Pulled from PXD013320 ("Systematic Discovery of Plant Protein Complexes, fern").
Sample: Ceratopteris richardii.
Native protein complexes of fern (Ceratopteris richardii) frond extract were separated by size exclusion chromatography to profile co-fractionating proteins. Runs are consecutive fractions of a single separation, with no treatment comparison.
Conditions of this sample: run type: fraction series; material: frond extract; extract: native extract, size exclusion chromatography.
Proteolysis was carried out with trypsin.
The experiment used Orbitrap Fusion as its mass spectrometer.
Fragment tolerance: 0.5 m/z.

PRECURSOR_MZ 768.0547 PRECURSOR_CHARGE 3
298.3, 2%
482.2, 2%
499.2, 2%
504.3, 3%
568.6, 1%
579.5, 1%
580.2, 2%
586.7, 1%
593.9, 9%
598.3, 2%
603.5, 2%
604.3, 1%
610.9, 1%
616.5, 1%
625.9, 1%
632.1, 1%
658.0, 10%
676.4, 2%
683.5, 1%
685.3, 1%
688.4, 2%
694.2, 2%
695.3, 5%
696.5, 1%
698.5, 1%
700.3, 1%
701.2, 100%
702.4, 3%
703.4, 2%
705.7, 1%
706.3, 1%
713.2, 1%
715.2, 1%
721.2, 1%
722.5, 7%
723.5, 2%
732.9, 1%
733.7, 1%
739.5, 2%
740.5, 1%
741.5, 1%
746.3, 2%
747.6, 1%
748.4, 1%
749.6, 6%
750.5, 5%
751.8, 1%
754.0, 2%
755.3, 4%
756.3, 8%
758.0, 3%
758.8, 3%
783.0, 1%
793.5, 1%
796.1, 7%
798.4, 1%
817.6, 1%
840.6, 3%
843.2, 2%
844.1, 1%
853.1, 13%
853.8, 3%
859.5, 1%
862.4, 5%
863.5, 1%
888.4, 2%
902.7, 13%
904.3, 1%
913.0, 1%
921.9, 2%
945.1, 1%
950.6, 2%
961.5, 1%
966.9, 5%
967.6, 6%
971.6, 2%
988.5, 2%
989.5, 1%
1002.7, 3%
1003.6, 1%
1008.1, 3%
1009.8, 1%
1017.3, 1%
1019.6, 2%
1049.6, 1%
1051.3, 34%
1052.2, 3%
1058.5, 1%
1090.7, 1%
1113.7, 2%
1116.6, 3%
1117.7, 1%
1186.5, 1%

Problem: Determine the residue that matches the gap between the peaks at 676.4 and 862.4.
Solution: The residue mass of tryptophan (W) is 186.1, which matches the gap of 186.0.

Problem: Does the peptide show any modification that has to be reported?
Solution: No, there is none to report.

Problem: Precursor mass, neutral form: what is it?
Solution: First m/z − 1.00728, then × 3: 2301.142 Da.

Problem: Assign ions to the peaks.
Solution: 504.3 y4; 676.4 y6 +TA; 862.4 y7 +W; 593.9 y10^2 +PQV; 658.0 y11^2 +K; 722.5 y12^2 +E; 796.1 y13^2 +F; 853.1 y14^2 +N; 902.7 y15^2 +V; 966.9 y16^2 +E; 1002.7 y17^2 +A; 1051.3 y18^2 +P; 701.2 y18^3; 988.5 b9; 1116.6 b10 +K; 863.5 y7 isotope; 989.5 b9 isotope; 1117.7 b10 isotope

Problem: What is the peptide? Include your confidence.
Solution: SNPAEVNFEKPQVWTAPYPK
How sure: very strong, 99%

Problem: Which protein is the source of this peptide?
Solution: Ycf54 (KP509_30G052300, A0A8T2R409), residues 188 to 207.

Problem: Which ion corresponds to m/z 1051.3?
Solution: The annotation at m/z 1051.3 is y18^2, which stands for the last 18 residues (PAEVNFEKPQVWTAPYPK), charge 2+.